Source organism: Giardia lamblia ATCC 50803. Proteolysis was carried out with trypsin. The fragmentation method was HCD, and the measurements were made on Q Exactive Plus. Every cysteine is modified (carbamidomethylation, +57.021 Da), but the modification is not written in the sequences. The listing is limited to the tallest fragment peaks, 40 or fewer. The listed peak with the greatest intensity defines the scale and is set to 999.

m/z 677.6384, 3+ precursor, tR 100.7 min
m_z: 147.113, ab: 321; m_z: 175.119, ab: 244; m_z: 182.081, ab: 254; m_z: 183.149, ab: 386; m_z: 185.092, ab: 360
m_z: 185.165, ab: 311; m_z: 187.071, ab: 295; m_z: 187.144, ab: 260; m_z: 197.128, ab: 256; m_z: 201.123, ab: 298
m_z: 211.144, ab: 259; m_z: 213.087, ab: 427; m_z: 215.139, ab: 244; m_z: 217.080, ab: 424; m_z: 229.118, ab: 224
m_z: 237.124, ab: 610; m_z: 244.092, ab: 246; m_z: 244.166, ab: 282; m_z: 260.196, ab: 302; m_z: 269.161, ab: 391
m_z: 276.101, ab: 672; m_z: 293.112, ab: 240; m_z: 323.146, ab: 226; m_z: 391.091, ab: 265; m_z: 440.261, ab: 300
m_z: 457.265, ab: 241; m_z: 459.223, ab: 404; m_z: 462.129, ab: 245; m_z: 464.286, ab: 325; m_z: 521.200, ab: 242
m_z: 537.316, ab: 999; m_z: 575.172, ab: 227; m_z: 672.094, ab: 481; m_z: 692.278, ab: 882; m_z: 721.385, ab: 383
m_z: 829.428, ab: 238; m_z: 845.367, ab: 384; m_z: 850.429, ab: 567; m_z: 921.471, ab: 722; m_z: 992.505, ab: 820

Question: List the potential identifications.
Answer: (+42.01)-AADCDYSTLAAEEQGFLK, probability 0.99

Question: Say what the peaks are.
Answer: y1 147.11; y2 260.20; y4 464.29; y6 721.39; y7 850.43; y8 921.47; y9 992.51; b2 185.09; b5 575.17; DCD internal 391.09; ADCD internal 462.13

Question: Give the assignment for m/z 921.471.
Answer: What appears at m/z 921.471 is y8, namely the last 8 residues (AEEQGFLK), charge 1+.

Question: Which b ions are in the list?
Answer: b2 and b5.